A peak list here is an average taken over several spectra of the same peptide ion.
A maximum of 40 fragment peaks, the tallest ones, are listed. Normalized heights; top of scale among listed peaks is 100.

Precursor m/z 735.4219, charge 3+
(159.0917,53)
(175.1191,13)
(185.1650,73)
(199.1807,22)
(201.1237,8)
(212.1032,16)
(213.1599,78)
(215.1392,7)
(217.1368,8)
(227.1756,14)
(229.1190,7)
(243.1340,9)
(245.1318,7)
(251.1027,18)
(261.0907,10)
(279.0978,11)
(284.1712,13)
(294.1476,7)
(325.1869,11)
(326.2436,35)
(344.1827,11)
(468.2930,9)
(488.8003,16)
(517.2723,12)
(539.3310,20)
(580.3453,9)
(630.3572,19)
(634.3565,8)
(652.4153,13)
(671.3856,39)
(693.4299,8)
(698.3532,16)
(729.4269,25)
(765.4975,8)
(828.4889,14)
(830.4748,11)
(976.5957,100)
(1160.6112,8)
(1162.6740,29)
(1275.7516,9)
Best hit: LVLIMETELWPNLIAALHK, secure, 99%
Calculated monoisotopic mass: 2203.2439 Da; Matched intensity: 72%; Backbone bonds with an ion: 10 of 18; Protein: 3-deoxy-D-manno-octulosonic acid transferase (waaA, P0AC75); Order taken from the database: L1-V2, I4-E8, P11-N12, A16-L17, H18-K19
Peak identities: 976.5957 = y9; 213.1599 = b2; 185.1650 = a2; 159.0917 = immonium W; 326.2436 = b3; 1162.6740 = y10; 199.1807 = internal LI-CO; 539.3310 = y5; 488.8003 = y9²⁺; 212.1032 = internal PN; 227.1756 = internal LI; 652.4153 = y6; 284.1712 = y2; 325.1869 = internal PNL; 344.1827 = internal TEL; 261.0907 = internal ME; 580.3453 = internal PNLIAA; 243.1340 = internal EL; 1275.7516 = y11; 468.2930 = y4; 765.4975 = y7; 217.1368 = internal IM-CO; 215.1392 = internal EL-CO; 245.1318 = internal IM

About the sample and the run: Sample origin: Escherichia coli. Peptides were fragmented with HCD.